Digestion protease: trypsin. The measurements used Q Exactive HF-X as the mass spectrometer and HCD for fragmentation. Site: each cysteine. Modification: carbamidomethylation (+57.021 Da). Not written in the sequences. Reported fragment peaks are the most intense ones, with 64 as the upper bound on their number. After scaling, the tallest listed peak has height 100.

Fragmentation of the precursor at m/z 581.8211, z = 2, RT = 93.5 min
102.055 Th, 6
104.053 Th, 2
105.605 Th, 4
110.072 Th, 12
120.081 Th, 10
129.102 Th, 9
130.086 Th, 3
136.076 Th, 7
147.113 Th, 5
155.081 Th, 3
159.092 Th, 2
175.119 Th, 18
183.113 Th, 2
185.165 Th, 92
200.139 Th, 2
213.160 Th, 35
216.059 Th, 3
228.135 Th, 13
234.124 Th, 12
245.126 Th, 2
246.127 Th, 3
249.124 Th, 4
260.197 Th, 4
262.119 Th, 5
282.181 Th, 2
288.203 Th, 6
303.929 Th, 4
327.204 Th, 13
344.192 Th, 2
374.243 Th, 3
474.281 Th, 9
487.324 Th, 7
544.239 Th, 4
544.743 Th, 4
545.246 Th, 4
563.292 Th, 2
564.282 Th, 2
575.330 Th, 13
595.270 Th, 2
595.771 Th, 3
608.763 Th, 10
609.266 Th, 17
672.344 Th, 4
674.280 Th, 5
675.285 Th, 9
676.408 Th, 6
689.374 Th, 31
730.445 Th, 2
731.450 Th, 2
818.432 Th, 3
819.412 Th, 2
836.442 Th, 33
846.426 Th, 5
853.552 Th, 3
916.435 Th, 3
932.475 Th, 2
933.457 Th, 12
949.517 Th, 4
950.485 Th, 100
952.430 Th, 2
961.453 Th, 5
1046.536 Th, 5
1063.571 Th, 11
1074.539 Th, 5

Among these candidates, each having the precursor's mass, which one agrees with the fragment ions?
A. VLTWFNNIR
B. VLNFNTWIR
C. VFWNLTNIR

B, that is, VLNFNTWIR. Matched ions (b and y): 5 for A, 9 for B and 3 for C.

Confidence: 99%
Ions assigned:
m/z 120.081: imm(F)
m/z 159.092: imm(W)
m/z 175.119: y1
m/z 185.165: a2
m/z 200.139: int(LN-CO)
m/z 213.160: b2
m/z 228.135: int(LN)
m/z 234.124: int(NF-CO)
m/z 262.119: int(NF)
m/z 288.203: y2
m/z 327.204: b3
m/z 474.281: y3
m/z 575.330: y4
m/z 818.432: y6-H2O
m/z 819.412: y6-NH3
m/z 836.442: y6
m/z 932.475: y7-H2O
m/z 933.457: y7-NH3
m/z 950.485: y7
m/z 1046.536: y8-NH3
m/z 1063.571: y8